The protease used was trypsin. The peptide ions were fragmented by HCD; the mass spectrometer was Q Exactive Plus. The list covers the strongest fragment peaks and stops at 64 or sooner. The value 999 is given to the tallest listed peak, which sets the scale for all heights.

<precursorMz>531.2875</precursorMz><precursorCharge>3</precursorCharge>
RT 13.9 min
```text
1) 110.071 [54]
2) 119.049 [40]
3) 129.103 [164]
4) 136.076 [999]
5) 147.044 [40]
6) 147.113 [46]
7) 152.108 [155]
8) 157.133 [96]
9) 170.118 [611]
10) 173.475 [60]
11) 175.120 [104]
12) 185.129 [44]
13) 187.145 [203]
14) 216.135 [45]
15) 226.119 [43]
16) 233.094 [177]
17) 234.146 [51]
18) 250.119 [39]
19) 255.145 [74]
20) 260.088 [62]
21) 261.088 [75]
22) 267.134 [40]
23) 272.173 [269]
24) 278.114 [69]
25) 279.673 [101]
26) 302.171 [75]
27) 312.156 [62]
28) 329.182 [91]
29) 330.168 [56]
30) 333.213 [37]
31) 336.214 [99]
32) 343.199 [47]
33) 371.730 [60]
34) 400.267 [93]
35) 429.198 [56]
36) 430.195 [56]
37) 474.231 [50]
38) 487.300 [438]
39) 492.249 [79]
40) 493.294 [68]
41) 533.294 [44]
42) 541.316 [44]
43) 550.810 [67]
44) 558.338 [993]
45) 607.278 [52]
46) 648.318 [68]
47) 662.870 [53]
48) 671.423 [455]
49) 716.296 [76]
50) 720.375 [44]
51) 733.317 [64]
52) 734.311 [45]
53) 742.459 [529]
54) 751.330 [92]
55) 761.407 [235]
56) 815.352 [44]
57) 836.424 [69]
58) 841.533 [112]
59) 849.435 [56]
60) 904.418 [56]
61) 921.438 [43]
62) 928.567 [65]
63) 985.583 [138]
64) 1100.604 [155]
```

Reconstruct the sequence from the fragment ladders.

The precursor appears at m/z 531.2875 with charge 3+; its neutral mass is 1590.841 Da.

y series, read from the C-terminus, beginning at water plus a proton (19.018):
y1 175.120: +156.102 = R
y2 272.173: +97.053 = P
y3 400.267: +128.094 = K
y4 487.300: +87.033 = S
y5 558.338: +71.038 = A
y6 671.423: +113.085 = L/I
y7 742.459: +71.036 = A
y8 841.533: +99.074 = V
y9 928.567: +87.034 = S
y10 985.583: +57.016 = G
y11 1100.604: +115.021 = D
End of the y ladder to MH+: 491.24 = residues not identified by this step

b ions in order from the N-terminus, measured from a proton (1.007):
b2 278.114: +277.107 = possibly N + Y (order not shown)
b ion 492.249: +214.135 = possibly L/I + T (order not shown)
b ion 607.278: +115.029 = D
b ion 751.330: +144.052 = possibly G + S (order not shown)
b ion 921.438: +170.108 = possibly A + V, or G + L/I (order not shown)

Putting the steps together: [277.107][214.135]DGSVALASKPR. This is not a full sequence. Any L could be I.

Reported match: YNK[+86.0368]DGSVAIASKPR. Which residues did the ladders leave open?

277.107 = YN (calculated 277.106)
214.135 = K[+86.0368] (calculated 214.132)
Peptide mass: 1590.837 Da (calculated).

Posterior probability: 90%
Peaks accounted for:
136.08	immonium Y
558.34	y5
742.46	y7
671.42	y6
487.30	y4
272.17	y2
1100.60	y11
985.58	y10
841.53	y8
175.12	y1
279.67	y5 2+
336.21	y6 2+
157.13	internal-AI-CO
400.27	y3
751.33	b6
329.18	internal-NK[+86.0368]
492.25	b3
302.17	internal-K[+86.0368]D-CO
261.09	b2-NH3
255.15	y2-NH3
278.11	b2
493.29	y10 2+
550.81	y11 2+
928.57	y9
733.32	b6-H2O
260.09	internal-DGS
371.73	y7 2+
904.42	b8-NH3
330.17	internal-K[+86.0368]D
607.28	b4
474.23	b3-H2O
343.20	internal-AIAS
216.14	internal-SK
734.31	b6-NH3
185.13	internal-AI
541.32	y5-NH3
921.44	b8
250.12	a2